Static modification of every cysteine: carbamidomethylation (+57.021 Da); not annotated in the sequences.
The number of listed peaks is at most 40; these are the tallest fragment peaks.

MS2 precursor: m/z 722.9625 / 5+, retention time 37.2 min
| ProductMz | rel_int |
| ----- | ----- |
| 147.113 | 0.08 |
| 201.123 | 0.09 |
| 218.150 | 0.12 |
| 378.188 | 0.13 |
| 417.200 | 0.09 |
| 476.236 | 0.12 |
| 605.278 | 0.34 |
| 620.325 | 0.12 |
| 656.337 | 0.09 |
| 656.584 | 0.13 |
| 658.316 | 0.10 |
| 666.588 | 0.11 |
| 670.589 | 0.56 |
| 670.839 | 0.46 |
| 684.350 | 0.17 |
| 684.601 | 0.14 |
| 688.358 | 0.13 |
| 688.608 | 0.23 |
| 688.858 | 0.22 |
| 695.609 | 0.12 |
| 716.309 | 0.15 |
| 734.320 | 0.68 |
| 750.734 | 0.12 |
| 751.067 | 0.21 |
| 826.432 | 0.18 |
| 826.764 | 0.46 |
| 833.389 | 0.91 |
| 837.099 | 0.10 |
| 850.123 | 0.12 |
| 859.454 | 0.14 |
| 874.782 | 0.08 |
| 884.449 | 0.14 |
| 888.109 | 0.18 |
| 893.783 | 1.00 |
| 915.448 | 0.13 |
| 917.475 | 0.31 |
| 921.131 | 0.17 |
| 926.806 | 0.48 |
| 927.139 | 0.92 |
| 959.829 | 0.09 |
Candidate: SDERAVPITHTGPVRRKPHDEENGVVEEEEAK, probability 0.90
Chemical formula: C151H244N48O55
Calculated monoisotopic mass: 3609.7772 Da
Intensity explained: 56%
Cleavages seen: 11 of 31
From protein: Protein lethal(2)essential for life-like (LOC113496127, A0A7E5VS07)
Protein positions: 151-182
Organism: Trichoplusia ni
Observed mass: 3609.776 Da
Fragment ions: 147.113 y1; 218.150 y2; 476.236 y4; 605.278 y5; 734.320 y6; 833.389 y7; 417.200 y7^2; 658.316 b6; 378.188 b7^2; 750.734 b20^3; 874.782 b23^3; 893.783 b24^3; 926.806 b25^3; 959.829 b26^3; 201.123 y2-NH3; 716.309 y6-H2O; 751.067 b20^3 isotope; 927.139 b25^3 isotope

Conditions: Sample origin: Trichoplusia ni. Sample details: strain: High Five cells; material: purified recombinant human UBR4/KCMF1/CALM1 complex with copurified insect proteins; extract: HisTrap affinity and size-exclusion purification. Cleaved with trypsin. Tandem mass spectra were obtained on Orbitrap Exploris 480 by means of HCD fragmentation.